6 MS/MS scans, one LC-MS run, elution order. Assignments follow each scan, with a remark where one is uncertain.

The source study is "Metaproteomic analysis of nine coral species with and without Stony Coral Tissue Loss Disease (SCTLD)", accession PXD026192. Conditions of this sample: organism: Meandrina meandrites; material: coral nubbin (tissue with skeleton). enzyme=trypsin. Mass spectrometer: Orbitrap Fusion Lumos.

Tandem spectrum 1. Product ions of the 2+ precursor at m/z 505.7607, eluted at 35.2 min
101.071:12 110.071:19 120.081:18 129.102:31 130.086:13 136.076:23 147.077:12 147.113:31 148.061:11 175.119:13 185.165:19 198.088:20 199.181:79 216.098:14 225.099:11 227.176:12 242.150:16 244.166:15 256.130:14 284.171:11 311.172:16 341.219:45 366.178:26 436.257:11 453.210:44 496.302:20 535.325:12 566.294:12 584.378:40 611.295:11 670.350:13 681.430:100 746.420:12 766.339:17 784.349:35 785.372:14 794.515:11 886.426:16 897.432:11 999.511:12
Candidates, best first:
1. IIDLHSPSE (30%)
2. LIDLHSPSE (30%)
3. none of these (40%)
The I/L forms fit the peaks equally well.
Explained peaks (first sequence): imm H at 110.071, y1 at 148.061, a2 at 199.181, b2 at 227.176, internal-DLH at 366.178, internal-DLHS at 453.210, y7-H2O at 766.339, y7 at 784.349, y8 at 897.432

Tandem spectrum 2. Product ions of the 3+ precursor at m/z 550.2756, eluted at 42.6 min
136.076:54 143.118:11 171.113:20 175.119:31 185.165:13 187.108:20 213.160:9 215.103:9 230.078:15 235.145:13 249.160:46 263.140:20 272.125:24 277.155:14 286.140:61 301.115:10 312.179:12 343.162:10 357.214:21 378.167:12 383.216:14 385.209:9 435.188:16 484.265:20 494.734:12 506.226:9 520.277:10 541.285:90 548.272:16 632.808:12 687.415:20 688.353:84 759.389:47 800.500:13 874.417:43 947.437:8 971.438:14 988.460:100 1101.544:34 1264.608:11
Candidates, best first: no reliable match

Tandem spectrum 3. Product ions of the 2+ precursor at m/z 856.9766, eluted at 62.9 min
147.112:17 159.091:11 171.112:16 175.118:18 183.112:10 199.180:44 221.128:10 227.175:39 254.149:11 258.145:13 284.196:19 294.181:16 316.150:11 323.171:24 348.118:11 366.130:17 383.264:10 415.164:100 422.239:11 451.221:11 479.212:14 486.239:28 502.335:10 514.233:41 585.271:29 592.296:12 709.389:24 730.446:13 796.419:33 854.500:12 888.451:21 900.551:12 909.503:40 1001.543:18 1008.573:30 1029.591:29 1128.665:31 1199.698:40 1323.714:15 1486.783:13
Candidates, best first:
1. ILYSN[Deamidated]IVLSGGSTLFK (98%)
Explained intensity: 40% | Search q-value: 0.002
Explained peaks: y1 at 147.112, a2 at 199.180, b2 at 227.175, internal-LSG at 258.145, y2 at 294.181, internal-SN[Deamidated]I at 316.150, internal-YSN[Deamidated]-H2O at 348.118, internal-YSN[Deamidated] at 366.130, internal-LYSN[Deamidated] at 479.212, b5 at 592.296, y7 at 709.389, y8 at 796.419, y9 at 909.503, y10 at 1008.573, y13 at 1323.714, y14 at 1486.783

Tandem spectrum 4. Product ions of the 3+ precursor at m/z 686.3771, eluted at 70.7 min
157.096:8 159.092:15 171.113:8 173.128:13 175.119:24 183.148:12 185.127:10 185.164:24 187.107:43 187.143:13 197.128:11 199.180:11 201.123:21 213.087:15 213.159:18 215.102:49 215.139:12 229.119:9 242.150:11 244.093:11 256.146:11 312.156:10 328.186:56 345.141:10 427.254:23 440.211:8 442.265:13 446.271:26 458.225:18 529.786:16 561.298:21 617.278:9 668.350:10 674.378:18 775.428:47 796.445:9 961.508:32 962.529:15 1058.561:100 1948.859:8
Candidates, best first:
1. DVLVLGATN[Deamidated]IPWTLDSAIR as its M+2 isotope (85%)
2. none of these (15%)
Explained intensity: 77%
Explained peaks: imm W at 159.092, internal-LG at 171.113, y1 at 175.119, internal-AI at 185.127, internal-VL-CO at 185.164, a2 at 187.107, internal-TL-CO at 187.143, internal-TL-H2O at 197.128, internal-N[Deamidated]I-CO at 201.123, internal-VL at 213.159, b2 at 215.102, internal-TL at 215.139, internal-N[Deamidated]I at 229.119, internal-LGA at 242.150, b3 at 328.186, internal-GATN[Deamidated] at 345.141, b4 at 427.254, y4 at 446.271, y9^2+ at 529.786, y5 at 561.298, y6 at 674.378, y7 at 775.428, y8 at 961.508, y9 at 1058.561

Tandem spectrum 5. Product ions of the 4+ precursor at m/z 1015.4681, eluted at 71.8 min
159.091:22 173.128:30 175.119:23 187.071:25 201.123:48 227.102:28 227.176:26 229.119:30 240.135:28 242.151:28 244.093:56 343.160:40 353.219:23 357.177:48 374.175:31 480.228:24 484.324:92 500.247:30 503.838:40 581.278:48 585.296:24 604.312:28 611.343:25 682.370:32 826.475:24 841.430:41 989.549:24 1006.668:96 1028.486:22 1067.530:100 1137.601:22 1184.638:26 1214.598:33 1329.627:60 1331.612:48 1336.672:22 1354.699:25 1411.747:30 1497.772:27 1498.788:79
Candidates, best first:
1. SLGQNPTEAELQDM[Oxidation]INEVDADGNGTIDFPEFLTMMAK as its M+1 isotope (50%)
2. SLGQNPTEAELQDM[Oxidation]INEVDADGN[Deamidated]GTIDFPEFLTMMAK (10%)
3. none of these (40%)
A deamidated peptide is hard to tell from a heavier isotope of the unmodified one.
Explained peaks (first sequence): a2 at 173.128, b2 at 201.123, b3-H2O at 240.135, internal-ADG at 244.093, internal-NEV at 343.160, internal-LQD at 357.177, y4 at 480.228, b5 at 500.247, y5 at 581.278, y7 at 841.430, y9 at 1067.530, y10 at 1214.598, y11 at 1329.627

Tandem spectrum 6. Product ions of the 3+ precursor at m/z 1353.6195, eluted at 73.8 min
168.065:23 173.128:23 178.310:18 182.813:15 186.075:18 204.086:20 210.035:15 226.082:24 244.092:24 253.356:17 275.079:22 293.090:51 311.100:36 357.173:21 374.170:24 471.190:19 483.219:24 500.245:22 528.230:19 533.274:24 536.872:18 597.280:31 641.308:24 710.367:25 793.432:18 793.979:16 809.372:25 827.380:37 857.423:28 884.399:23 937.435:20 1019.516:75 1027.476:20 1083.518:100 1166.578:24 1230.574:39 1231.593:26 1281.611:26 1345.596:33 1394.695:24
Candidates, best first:
1. SLGQNPTEAELQDMINEVDADGNGTIDFPEFLTM[Oxidation]MAK as its M+1 isotope (40%)
2. SLGQNPTEAELQDMINEVDADGNGTIDFPEFLTMM[Oxidation]AK as its M+1 isotope (35%)
3. SLGQNPTEAELQDMINEVDADGN[Deamidated]GTIDFPEFLTM[Oxidation]MAK (10%)
4. none of these (15%)
Explained peaks (first sequence): a2 at 173.128, internal-ADG at 244.092, internal-LQD at 357.173, internal-FPE at 374.170, b5-NH3 at 483.219, b5 at 500.245, internal-PTEAE at 528.230, y5-CH4SO at 533.274, y5 at 597.280, internal-PTEAEL at 641.308, y6 at 710.367, b8-H2O at 809.372, b8 at 827.380, y7 at 857.423, y9-CH4SO at 1019.516, b10 at 1027.476, y9 at 1083.518, y10 at 1230.574, y11-CH4SO at 1281.611, y11 at 1345.596, y12-CH4SO at 1394.695